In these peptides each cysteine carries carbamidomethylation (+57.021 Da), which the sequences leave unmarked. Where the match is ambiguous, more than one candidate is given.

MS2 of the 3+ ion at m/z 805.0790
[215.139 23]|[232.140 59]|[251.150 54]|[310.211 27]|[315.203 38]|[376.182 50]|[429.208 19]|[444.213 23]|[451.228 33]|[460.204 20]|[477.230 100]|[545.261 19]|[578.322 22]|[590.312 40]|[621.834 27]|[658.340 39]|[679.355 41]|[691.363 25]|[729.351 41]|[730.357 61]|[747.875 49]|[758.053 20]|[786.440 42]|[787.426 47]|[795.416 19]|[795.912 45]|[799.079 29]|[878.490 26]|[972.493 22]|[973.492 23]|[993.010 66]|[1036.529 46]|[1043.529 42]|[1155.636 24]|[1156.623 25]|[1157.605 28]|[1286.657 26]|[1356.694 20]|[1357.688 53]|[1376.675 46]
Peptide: AAAQSPAKTDTESPTKEVAQSPAK (confidence 0.60)
Precursor neutral mass: 2412.215 Da
Peak annotations: 315.203 -> y3 | 1155.636 -> y11 | 578.322 -> y11²⁺ | 621.834 -> y12²⁺ | 993.010 -> y19²⁺ | 1036.529 -> y20²⁺ | 429.208 -> b5 | 799.079 -> prec-H2O³⁺

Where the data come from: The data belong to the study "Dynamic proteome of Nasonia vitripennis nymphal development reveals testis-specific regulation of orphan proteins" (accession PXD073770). Sample organism: Nasonia vitripennis. The digest was prepared with trypsin. Acquisition was done on Q Exactive HF.